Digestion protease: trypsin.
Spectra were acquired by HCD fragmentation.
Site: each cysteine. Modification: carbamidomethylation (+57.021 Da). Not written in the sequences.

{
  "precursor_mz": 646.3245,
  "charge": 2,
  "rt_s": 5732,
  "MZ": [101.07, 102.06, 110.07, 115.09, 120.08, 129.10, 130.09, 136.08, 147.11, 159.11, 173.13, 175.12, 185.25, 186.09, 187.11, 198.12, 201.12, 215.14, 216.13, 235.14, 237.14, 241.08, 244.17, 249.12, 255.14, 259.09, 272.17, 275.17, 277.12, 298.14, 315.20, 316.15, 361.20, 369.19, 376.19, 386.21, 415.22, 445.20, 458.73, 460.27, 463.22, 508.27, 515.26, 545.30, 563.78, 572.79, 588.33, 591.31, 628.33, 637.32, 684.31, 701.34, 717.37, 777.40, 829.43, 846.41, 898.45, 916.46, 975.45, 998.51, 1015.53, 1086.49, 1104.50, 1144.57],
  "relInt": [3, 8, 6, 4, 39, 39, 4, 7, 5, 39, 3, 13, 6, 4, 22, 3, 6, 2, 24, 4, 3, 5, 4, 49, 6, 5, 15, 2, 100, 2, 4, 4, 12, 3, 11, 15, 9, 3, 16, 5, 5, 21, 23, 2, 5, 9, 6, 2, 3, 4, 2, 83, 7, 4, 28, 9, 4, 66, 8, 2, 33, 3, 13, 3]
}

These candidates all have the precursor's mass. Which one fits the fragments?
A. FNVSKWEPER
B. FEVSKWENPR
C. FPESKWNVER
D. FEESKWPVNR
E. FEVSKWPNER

FEVSKWENPR, choice B.

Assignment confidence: near certain
Fragment matches:
m/z 277.12: b(2)
m/z 701.34: y(5)
m/z 916.46: y(7)
m/z 249.12: a(2)
m/z 120.08: imm. F
m/z 159.11: VS-CO internal
m/z 1015.53: y(8)
m/z 829.43: y(6)
m/z 216.13: SK internal
m/z 515.26: y(4)
m/z 187.11: VS internal
m/z 508.27: y(8)²⁺
m/z 458.73: y(7)²⁺
m/z 386.21: y(3)
m/z 272.17: y(2)
m/z 175.12: y(1)
m/z 376.19: b(3)
m/z 572.79: y(9)²⁺
m/z 415.22: y(6)²⁺
m/z 102.06: imm. E
m/z 255.14: y(2)-NH3
m/z 563.78: y(9)-H2O²⁺
m/z 463.22: b(4)
m/z 637.32: precursor-H2O²⁺
m/z 898.45: y(7)-H2O
m/z 316.15: EVS internal
m/z 777.40: b(6)
m/z 315.20: VSK internal
m/z 369.19: y(3)-NH3
m/z 1144.57: y(9)
m/z 198.12: SK-H2O internal
m/z 298.14: EVS-H2O internal
m/z 998.51: y(8)-NH3
m/z 684.31: y(5)-NH3
m/z 591.31: b(5)